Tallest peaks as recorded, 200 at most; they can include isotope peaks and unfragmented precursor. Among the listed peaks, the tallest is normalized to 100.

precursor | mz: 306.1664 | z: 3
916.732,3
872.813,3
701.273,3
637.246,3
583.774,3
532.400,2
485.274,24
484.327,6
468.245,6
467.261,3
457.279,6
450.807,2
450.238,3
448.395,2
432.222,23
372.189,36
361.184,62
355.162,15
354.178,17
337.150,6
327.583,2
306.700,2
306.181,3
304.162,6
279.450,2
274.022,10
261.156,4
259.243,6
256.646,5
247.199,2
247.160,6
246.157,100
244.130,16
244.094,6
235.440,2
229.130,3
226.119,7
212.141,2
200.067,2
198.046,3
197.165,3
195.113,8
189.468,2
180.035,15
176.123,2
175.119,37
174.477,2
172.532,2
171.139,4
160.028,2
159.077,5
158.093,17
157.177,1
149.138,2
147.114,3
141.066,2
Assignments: 175.119 y1 | 246.157 y2 | 361.184 y3 | 432.222 y4 | 244.130 b2 | 372.189 b3 | 485.274 b4 | 158.093 y1-NH3 | 229.130 y2-NH3 | 226.119 b2-H2O | 354.178 b3-H2O | 355.162 b3-NH3 | 467.261 b4-H2O | 468.245 b4-NH3 | 457.279 a4 | 244.094 int(DQ) | 176.123 y1+i | 247.160 y2+i
Top hit: KDQLADAR, probability 99%
Elemental formula: C37H65N13O14
Explained intensity: 74%
Bond coverage: 6 of 7
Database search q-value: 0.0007
Observed mass: 915.477 Da

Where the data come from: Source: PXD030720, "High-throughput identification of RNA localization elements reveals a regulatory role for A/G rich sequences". Taxonomy: Mus musculus. The study identifies RNA sequence elements in mouse 3′ UTRs that direct transcripts to neurites, using a massively parallel reporter assay in neuronal cell lines. Proteins binding the identified localization elements were found by pull-down with desthiobiotinylated RNA probes from lysates of differentiated CAD or N2a cells, followed by LC-MS/MS. Conditions of this sample: material: RNA pull-down eluate from differentiated neuronal cell lysate; extract: desthiobiotinylated RNA affinity purification. The proteins had been digested by trypsin. The mass spectrometer used for acquisition was Q Exactive HF. The software merged each recognised isotope cluster into one peak at charge 1.